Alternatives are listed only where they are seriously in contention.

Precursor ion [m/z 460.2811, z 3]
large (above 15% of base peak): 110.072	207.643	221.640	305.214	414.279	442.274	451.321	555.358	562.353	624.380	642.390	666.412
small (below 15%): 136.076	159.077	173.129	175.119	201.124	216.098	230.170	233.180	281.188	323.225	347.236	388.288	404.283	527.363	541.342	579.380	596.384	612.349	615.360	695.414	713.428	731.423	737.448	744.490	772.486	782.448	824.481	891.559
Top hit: [TMTpro]-HLSASQK[TMTpro] - 99%
PTMs: a TMTpro tag on the N-terminus and a TMTpro tag on K7; Molecular formula: C48[13C]14H105N13[15N]4O17; Precursor mass error: -0.8 ppm; Share of listed intensity explained: 79%; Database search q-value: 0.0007; Organism: Homo sapiens; Residues the ladder does not order: none
Marked peaks: y1 451.321, y2 579.380, y3 666.412, y4 737.448, y5 824.481, b1 442.274, b1++ 221.640, b2 555.358, b3 642.390, b4 713.428, y2-NH3 562.353, b3-H2O 624.380, b4-H2O 695.414, b5-H2O 782.448, a1 414.279, a2 527.363, int(SA) 159.077, int(LS-CO) 173.129, int(LS) 201.124, int(SQ) 216.098, Imm-H 110.072, intact tag 305.214

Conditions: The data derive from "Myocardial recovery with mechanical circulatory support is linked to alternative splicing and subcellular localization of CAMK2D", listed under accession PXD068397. Source organism: Homo sapiens. The protein sample was treated with trypsin for digestion. The instrument was Q Exactive HF-X. Fragments with a clear isotope pattern were recalculated as singly charged ions.